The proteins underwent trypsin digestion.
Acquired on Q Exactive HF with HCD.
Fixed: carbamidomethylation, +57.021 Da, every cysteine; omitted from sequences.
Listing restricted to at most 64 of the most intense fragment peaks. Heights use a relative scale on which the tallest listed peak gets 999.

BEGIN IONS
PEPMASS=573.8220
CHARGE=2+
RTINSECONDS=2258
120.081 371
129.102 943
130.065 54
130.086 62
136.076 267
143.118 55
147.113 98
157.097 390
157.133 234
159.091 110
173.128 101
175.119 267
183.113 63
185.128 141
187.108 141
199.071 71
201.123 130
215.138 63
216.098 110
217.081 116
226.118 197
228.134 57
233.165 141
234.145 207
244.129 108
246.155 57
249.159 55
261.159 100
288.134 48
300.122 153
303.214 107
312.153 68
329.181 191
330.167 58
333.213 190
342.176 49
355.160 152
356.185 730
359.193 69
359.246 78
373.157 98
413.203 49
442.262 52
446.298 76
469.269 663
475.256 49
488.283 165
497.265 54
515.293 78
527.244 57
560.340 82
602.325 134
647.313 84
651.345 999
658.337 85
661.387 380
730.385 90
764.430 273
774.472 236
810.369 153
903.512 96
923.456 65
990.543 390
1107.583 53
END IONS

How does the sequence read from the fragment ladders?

The precursor ion at m/z 573.8220 carries charge 2+, so its neutral mass is 1145.629 Da.

The y series goes from the C-terminus, and its starting value is water plus a proton (19.018):
y1 147.113: +128.095 = K
y2 234.145: +87.032 = S
y3 333.213: +99.068 = V
y4 446.298: +113.085 = L/I
y5 560.340: +114.042 = N
y6 661.387: +101.047 = T
y7 774.472: +113.085 = L/I
y8 903.512: +129.040 = E
y9 990.543: +87.031 = S
From the last y ion to the whole peptide (MH+): 156.09 = a gap that may be R, or G + V (this step gives no order)

b fragments, read from the N-terminus, starting with one proton (1.007):
b ion 157.097: +156.090 = a gap that may be R, or G + V (this step gives no order)
b ion 244.129: +87.032 = S

What the steps support is {156.090}SELTNLVSK; they leave the rest open. L = Leu or Ile.

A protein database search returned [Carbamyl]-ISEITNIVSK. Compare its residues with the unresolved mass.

[Carbamyl]-I weighs 156.090, for the gap of 156.090.
Total: 1145.629 Da calculated, 1145.629 Da from the precursor.

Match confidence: probable, 90%
What each peak is: 129.10 (a1), 130.09 (y1-NH3), 147.11 (y1), 157.10 (b1), 226.12 (b2-H2O), 234.15 (y2), 244.13 (b2), 312.15 (SEI-H2O internal), 329.18 (ITN internal), 330.17 (SEI internal), 333.21 (y3), 355.16 (b3-H2O), 446.30 (y4), 560.34 (y5), 661.39 (y6), 774.47 (y7), 903.51 (y8), 990.54 (y9)